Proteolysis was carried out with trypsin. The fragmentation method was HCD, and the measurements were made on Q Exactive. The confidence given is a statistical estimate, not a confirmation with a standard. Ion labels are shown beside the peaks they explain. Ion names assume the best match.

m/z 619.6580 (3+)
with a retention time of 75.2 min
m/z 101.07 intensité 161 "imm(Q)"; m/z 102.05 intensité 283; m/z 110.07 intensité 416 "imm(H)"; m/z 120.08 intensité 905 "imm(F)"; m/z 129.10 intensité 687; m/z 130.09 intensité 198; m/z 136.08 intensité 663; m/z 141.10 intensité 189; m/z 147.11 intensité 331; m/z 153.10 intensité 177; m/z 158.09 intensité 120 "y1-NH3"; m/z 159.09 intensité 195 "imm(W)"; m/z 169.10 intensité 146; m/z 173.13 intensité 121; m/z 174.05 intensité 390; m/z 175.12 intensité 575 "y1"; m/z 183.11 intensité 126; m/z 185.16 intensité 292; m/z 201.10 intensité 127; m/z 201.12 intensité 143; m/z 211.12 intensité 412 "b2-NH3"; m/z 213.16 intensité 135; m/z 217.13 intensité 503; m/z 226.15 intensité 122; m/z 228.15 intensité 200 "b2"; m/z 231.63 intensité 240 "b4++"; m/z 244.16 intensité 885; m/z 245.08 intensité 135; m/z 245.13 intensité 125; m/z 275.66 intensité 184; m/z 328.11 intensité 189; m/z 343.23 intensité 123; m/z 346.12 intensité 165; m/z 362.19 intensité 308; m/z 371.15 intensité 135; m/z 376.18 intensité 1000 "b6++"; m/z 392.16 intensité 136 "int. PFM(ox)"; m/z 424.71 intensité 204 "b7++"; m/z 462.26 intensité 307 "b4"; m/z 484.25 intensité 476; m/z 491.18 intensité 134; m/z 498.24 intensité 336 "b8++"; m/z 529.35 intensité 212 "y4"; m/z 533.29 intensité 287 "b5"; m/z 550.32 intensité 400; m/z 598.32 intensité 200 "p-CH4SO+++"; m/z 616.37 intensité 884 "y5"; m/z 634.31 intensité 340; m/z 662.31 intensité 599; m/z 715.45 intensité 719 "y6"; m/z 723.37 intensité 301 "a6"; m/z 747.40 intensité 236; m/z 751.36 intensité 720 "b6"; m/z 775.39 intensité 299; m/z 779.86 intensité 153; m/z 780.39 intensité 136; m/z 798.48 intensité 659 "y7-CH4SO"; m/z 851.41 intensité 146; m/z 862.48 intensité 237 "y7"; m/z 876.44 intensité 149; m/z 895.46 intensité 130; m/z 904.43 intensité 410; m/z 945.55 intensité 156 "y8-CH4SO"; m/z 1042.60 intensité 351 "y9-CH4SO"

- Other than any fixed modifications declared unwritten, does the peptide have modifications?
  Yes. Modification(s): dioxidation on W6 and oxidation on M9.

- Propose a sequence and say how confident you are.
  ARPHAW(diox)PFM(ox)VSLQLR
Confidence: 90%
Could also be: n/a

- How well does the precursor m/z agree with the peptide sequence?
  The calculated value is m/z 619.6578, and the resulting error is +0.3 ppm.

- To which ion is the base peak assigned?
  That peak, m/z 376.18, is b6++: the first 6 residues (ARPHAW), charge 2+.